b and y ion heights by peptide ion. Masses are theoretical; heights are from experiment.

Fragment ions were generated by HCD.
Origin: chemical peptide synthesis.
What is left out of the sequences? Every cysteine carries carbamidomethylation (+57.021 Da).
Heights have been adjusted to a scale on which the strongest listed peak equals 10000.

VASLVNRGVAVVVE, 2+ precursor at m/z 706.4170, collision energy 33
1066.6367 | 10000 (b11+); 967.5684 | 7998 (b10+); 247.1288 | 6602 (y2+); 1165.7052 | 6602 (b12+); 484.2878 | 5400 (b10++); 148.0604 | 3601 (y1+); 896.5312 | 2700 (b9+); 448.7693 | 2300 (b9++)
171.1128 | 1700 (b2+); 797.4628 | 1600 (b8+); 470.2973 | 1400 (b5+); 533.8220 | 1400 (b11++); 399.2350 | 800 (b8++); 942.5367 | 700 (y9+); 1041.6051 | 600 (y10+); 258.1448 | 500 (b3+)
346.1973 | 500 (y3+); 371.2289 | 500 (b4+); 740.4413 | 500 (b7+); 1241.7212 | 500 (y12+); 1264.7736 | 400 (b13+); 828.4938 | 200 (y8+); 445.2657 | 100 (y4+); 583.3562 | 100 (b12++)
1154.6892 | 100 (y11+); 1312.7583 | 100 (y13+)

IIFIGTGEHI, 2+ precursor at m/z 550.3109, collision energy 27
873.4465 | 10000 (y8+); 613.2940 | 5601 (y6+); 227.1754 | 4299 (b2+); 726.3781 | 3000 (y7+); 374.2438 | 2000 (b3+); 269.1608 | 1000 (y2+); 986.5306 | 800 (y9+); 556.2725 | 600 (y5+)
437.2269 | 400 (y8++); 455.2249 | 400 (y4+); 398.2034 | 100 (y3+)

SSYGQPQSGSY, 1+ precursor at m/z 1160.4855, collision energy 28
638.2780 | 10000 (y6+); 620.2675 | 1100 (b6+); 523.2147 | 600 (b5+); 748.3260 | 500 (b7+); 835.3581 | 300 (b8+); 395.1561 | 200 (b4+); 413.1667 | 200 (y4+); 541.2253 | 200 (y5+)
979.4116 | 200 (b10+); 986.4214 | 200 (y9+); 766.3366 | 100 (y7+); 823.3581 | 100 (y8+); 892.3795 | 100 (b9+)

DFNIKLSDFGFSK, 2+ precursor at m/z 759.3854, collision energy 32
377.1456 | 10000 (b3+); 1028.5411 | 8599 (y9+); 900.4462 | 7700 (y8+); 585.3031 | 5601 (y5+); 787.3621 | 5098 (y7+); 263.1026 | 4800 (b2+); 234.1448 | 4500 (y2+); 514.7742 | 1899 (y9++)
628.3377 | 1899 (y11++); 1141.6252 | 1899 (y10+); 438.2347 | 1801 (y4+); 490.2296 | 1801 (b4+); 701.8719 | 1700 (y12++); 147.1128 | 1600 (y1+); 731.4086 | 1500 (b6+); 381.2133 | 1400 (y3+)
700.3301 | 1100 (y6+); 933.4677 | 1100 (b8+); 1255.6681 | 800 (y11+); 571.3162 | 700 (y10++); 1137.5575 | 700 (b10+); 818.4407 | 600 (b7+); 1284.6259 | 300 (b11+); 618.3246 | 200 (b5+)
1080.5360 | 200 (b9+)

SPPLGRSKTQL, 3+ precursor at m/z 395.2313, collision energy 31
500.3009 | 10000 (y9++); 789.4577 | 4099 (y7+); 902.5418 | 3301 (y8+); 185.0921 | 2600 (b2+); 132.1019 | 1300 (y1+); 412.2429 | 1100 (b8++); 548.8273 | 800 (y10++); 999.5945 | 800 (y9+)
260.1605 | 600 (y2+); 451.7745 | 600 (y8++); 395.2289 | 500 (b4+); 361.2082 | 300 (y3+)

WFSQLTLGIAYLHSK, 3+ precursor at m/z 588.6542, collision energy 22
715.9037 | 10000 (y13++); 789.4379 | 3914 (y14++); 718.3882 | 2463 (y6+); 888.4938 | 2319 (y8+); 334.1550 | 1594 (b2+); 647.3511 | 1449 (y5+); 444.7505 | 1014 (y8++); 933.4828 | 1014 (b8+)
484.2878 | 870 (y4+); 672.3877 | 870 (y12++); 1001.5778 | 870 (y9+); 501.2926 | 724 (y9++); 831.4723 | 724 (y7+); 359.6978 | 580 (y6++); 551.8164 | 580 (y10++); 608.3585 | 580 (y11++)
147.1128 | 435 (y1+); 234.1448 | 435 (y2+); 416.2398 | 435 (y7++); 662.3297 | 290 (b5+); 763.3774 | 290 (b6+)

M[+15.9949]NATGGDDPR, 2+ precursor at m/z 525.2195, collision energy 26
272.1717 | 10000 (y2+); 717.3162 | 2800 (y7+); 778.2672 | 2800 (b8+); 616.2686 | 2200 (y6+); 262.0856 | 2100 (b2+); 333.1227 | 1700 (b3+); 788.3533 | 1100 (y8+); 434.1704 | 800 (b4+)
559.2471 | 300 (y5+); 902.3962 | 300 (y9+); 175.1190 | 200 (y1+)

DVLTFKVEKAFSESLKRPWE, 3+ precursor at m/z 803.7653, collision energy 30
1041.5546 | 10000 (y17++); 917.4965 | 9001 (y15++); 215.1026 | 8501 (b2+); 991.0307 | 8001 (y16++); 853.4490 | 7002 (y14++); 148.0604 | 5000 (y1+); 715.3886 | 5000 (y5+); 675.3461 | 4500 (y11++)
915.5047 | 4500 (y7+); 1098.0966 | 4500 (y18++); 1131.5793 | 4500 (y9+); 328.1867 | 4001 (b3+); 587.2936 | 3501 (y4+); 739.3936 | 3501 (y12++); 429.2344 | 3001 (b4+); 431.1925 | 3001 (y3+)
1044.5472 | 2500 (y8+); 566.2933 | 2000 (y9++); 639.8275 | 2000 (y10++); 704.3978 | 2000 (b6+); 828.4727 | 2000 (y6+); 932.5088 | 2000 (b8+); 1278.6477 | 2000 (y10+); 791.4116 | 1501 (b14++)
990.0516 | 1501 (b17++); 458.2560 | 1000 (y7++); 912.0011 | 1000 (b16++); 1349.6848 | 1000 (y11+)

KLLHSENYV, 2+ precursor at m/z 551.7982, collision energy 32
822.4468 | 10000 (b7+); 411.7271 | 5098 (b7++); 281.1496 | 4399 (y2+); 492.3293 | 3501 (b4+); 493.2587 | 3201 (b8++); 118.0863 | 2900 (y1+); 985.5101 | 2600 (b8+); 708.4039 | 1899 (b6+)
355.2704 | 1400 (b3+); 354.7056 | 1100 (b6++); 748.3260 | 1100 (y6+); 579.3613 | 700 (b5+); 861.4101 | 600 (y7+); 395.1925 | 400 (y3+); 974.4942 | 400 (y8+); 242.1863 | 300 (b2+)

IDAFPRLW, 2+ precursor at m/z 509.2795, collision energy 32
571.3351 | 10000 (y4+); 789.4406 | 8999 (y6+); 904.4676 | 7998 (y7+); 229.1183 | 5601 (b2+); 718.4035 | 2900 (y5+); 300.1554 | 2700 (b3+); 474.2823 | 300 (y3+); 700.3777 | 300 (b6+)
205.0972 | 200 (y1+); 286.1712 | 200 (y4++); 318.1812 | 100 (y2+)

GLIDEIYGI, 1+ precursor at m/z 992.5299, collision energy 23
641.3505 | 10000 (b6+); 528.2664 | 7002 (b5+); 804.4138 | 6899 (b7+); 861.4352 | 3000 (b8+); 352.1867 | 700 (y3+); 465.2708 | 700 (y4+); 399.2238 | 600 (b4+); 594.3134 | 400 (y5+)
709.3403 | 400 (y6+); 284.1969 | 300 (b3+); 822.4244 | 300 (y7+)